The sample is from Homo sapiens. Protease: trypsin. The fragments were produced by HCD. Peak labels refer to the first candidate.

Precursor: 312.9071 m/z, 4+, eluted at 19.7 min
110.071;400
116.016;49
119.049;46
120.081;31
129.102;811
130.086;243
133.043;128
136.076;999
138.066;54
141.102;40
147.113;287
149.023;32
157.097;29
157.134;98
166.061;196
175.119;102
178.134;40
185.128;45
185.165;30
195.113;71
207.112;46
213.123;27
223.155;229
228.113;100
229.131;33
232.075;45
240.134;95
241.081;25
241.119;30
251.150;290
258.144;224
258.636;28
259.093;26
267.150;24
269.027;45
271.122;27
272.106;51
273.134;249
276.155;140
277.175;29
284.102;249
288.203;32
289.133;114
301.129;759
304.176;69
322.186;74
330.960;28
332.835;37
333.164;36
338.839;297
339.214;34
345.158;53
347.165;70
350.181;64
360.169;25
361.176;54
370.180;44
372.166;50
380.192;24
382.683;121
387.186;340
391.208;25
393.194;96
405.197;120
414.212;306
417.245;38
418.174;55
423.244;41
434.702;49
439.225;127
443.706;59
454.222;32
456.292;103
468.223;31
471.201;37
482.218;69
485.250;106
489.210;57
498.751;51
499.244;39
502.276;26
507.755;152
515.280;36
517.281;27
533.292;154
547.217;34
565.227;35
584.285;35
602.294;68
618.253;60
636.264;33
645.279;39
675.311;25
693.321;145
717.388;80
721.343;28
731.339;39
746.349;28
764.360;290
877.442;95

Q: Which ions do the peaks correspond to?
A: y1 = 147.113; y2 = 276.155; y3 = 405.197; y4 = 533.292; y4^2+ = 267.150; y5 = 693.321; y5^2+ = 347.165; y6 = 764.360; y6^2+ = 382.683; y7 = 877.442; y7^2+ = 439.225; y8^2+ = 507.755; y8^3+ = 338.839; y9^3+ = 393.194; b3 = 372.166; b4 = 485.250; y1-18 = 129.102; y1-17 = 130.086; y2-18 = 258.144; y3-18 = 387.186; y4-18 = 515.280; y4-17^2+ = 258.636; y5-18 = 675.311; y6-18 = 746.349; y8-18^2+ = 498.751; y8-17^2+ = 499.244; a2 = 207.112; internal LA-28 = 157.134; internal LA = 185.128; internal HL-28 = 223.155; internal AC(cam) = 232.075; internal EE-18 = 241.081; internal HL = 251.150; internal EE = 259.093; internal YH-28 = 273.134; internal C(cam)K = 289.133; internal YH = 301.129; internal HLA = 322.186; internal LAC(cam) = 345.158; internal AC(cam)K = 360.169; internal YHL = 414.212; internal C(cam)KE = 418.174; internal HLAC(cam) = 482.218; internal AC(cam)KE = 489.210; internal C(cam)KEE = 547.217; imm H = 110.071; imm C(cam) = 133.043; imm Y = 136.076

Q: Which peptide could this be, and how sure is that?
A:
#1 AYHLAC(cam)KEEK	0.99

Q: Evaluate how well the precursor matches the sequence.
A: Theoretical m/z = 312.9065, thus error = +1.9 ppm.

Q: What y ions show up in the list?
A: y1, y2, y3, y4, y5, y6, y7, y8 and y9.

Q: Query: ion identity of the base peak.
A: m/z 136.076 corresponds to imm Y, i.e. the immonium ion of tyrosine.

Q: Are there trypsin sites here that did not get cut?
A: 1, C-terminal to K7.